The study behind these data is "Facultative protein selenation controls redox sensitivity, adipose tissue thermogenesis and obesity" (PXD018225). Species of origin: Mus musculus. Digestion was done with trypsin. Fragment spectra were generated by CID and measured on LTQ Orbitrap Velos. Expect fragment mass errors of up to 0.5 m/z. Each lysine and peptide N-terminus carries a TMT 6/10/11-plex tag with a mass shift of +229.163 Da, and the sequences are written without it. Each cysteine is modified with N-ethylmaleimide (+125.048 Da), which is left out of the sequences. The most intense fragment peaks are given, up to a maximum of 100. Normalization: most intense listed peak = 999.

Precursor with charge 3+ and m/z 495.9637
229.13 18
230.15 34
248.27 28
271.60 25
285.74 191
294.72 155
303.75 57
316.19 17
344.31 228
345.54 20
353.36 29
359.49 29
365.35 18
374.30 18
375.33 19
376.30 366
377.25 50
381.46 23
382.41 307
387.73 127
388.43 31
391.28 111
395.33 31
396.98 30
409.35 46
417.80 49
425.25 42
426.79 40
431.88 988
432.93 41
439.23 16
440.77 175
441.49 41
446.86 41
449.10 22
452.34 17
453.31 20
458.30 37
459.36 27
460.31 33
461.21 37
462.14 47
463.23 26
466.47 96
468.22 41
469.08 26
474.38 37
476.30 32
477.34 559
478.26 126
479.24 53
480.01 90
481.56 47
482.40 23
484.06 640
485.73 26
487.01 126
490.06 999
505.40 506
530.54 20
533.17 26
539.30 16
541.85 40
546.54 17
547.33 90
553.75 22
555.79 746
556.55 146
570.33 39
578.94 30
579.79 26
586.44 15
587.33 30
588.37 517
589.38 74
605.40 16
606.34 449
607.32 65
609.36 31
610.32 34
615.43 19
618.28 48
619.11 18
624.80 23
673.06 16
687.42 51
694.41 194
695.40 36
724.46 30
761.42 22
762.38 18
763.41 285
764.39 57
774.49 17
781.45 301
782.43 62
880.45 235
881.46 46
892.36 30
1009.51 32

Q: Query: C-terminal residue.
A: Lysine (K)

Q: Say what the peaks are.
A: 344.31 -> y4-H2O++, 353.36 -> y4++, 376.30 -> y1, 382.41 -> b5-H2O++, 387.73 -> y5-H2O++, 391.28 -> b5++, 431.88 -> b6-H2O++, 440.77 -> b6++, 460.31 -> y2-NH3, 477.34 -> y2, 478.26 -> y2 isotope, 490.06 -> precursor-H2O+++, 505.40 -> b7++, 547.33 -> b3, 555.79 -> b8++ or y8++, 588.37 -> y3-H2O, 606.34 -> y3, 607.32 -> y3 isotope, 694.41 -> b4, 695.40 -> b4 isotope, 763.41 -> b5-H2O, 764.39 -> b5-H2O isotope, 781.45 -> b5, 782.43 -> b5 isotope, 880.45 -> b6, 881.46 -> b6 isotope, 1009.51 -> b7

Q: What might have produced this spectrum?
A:
1. FGLFSVETK | 99%

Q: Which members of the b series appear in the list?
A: b3, b4, b5, b6 and b7.

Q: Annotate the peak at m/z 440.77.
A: What appears at m/z 440.77 is b6++, namely the first 6 residues (FGLFSV), charge 2+.

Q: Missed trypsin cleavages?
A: No, none.